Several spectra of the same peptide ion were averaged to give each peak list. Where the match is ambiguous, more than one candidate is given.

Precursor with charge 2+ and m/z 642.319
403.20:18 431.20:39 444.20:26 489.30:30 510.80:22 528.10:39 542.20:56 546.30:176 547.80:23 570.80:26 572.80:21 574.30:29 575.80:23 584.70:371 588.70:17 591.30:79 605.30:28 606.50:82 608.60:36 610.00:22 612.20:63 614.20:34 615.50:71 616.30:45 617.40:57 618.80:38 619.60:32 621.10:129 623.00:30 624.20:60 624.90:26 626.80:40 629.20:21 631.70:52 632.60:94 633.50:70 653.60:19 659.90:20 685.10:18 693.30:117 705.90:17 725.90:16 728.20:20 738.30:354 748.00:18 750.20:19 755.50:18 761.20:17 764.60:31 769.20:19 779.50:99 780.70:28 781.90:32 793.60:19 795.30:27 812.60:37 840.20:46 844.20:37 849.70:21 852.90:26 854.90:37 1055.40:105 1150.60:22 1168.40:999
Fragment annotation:
y4	489.30
y5 +G	546.30
y6 +F	693.30
b4	444.20
b5 +F	591.30
b6 +F	738.30
b7 +G	795.30
b9 +PY	1055.40
b10 +I	1168.40
b5-NH3	574.30
b10-H2O	1150.60
Plausible peptides:
1. VQSEFFGPYIP (confidence 99%)
Mods: none | Molecular formula: C63H86N12O17 | Calculated mass: 1282.6234 Da | Matched intensity: 46% | Bond coverage: 6 of 10 | From protein: Flavohemoprotein (SPAC869.02c, Q9URY5) | Taxon: Schizosaccharomyces pombe

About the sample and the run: The biological source of the sample is Schizosaccharomyces pombe. Fragmentation | CID. Expect fragment mass errors of up to 0.5 m/z.